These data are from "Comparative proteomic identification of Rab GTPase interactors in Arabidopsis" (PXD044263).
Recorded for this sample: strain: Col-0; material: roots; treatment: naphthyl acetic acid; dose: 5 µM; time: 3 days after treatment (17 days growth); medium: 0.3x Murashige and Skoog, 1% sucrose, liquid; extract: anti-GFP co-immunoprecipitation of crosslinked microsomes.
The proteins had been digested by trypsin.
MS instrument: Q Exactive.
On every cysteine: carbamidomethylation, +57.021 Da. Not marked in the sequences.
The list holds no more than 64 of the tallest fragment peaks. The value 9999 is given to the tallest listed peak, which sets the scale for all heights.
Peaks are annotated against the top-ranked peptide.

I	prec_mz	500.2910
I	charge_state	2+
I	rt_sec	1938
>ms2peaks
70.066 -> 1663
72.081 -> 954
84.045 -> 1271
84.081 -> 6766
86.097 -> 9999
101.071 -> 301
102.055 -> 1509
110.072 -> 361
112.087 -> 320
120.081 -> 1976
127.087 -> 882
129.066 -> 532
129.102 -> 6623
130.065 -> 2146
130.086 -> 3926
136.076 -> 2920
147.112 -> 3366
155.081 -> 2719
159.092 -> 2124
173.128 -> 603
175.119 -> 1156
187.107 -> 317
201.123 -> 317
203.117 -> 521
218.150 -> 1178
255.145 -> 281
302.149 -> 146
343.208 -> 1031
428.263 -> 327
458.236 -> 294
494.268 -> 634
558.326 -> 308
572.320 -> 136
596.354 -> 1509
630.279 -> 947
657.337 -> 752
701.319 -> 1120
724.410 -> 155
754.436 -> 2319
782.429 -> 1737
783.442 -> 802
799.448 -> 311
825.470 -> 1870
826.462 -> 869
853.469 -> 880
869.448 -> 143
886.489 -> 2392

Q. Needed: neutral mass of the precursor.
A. The neutral mass is 998.567 Da, from (m/z − 1.00728) × 2.

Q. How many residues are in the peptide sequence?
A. The peptide has 9 residues.

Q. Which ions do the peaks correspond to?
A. 147.112 [y_1 +K], 218.150 [y_2 +A], 572.320 [y_5 +PAW], 799.448 [y_7 +AR], 886.489 [y_8 +S], 201.123 [b_2 +IS], 428.263 [b_4 +AR], 596.354 [b_6 +PA], 782.429 [b_7 +W], 853.469 [b_8 +A], 129.102 [y_1-H2O], 130.086 [y_1-NH3], 458.236 [y_4-NH3], 173.128 [a_2], 754.436 [a_7], 825.470 [a_8], 70.066 [imm(P)], 84.081 [imm(K-NH3)], 86.097 [imm(L/I)], 112.087 [imm(R-NH3)], 159.092 [imm(W)]

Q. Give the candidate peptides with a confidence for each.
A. ISARPAWAK
Assignment confidence: firm, 99%

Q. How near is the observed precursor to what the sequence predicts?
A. Taking 500.2904 as the calculated m/z, the error equals +1.3 ppm.

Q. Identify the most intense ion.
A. m/z 86.097 corresponds to imm(L/I), i.e. the immonium ion of leucine or isoleucine.

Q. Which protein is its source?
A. Glutathione S-transferase F8, chloroplastic (GSTF8, Q96266), residues 248 to 256; the same sequence is also encoded elsewhere (other genes: 3).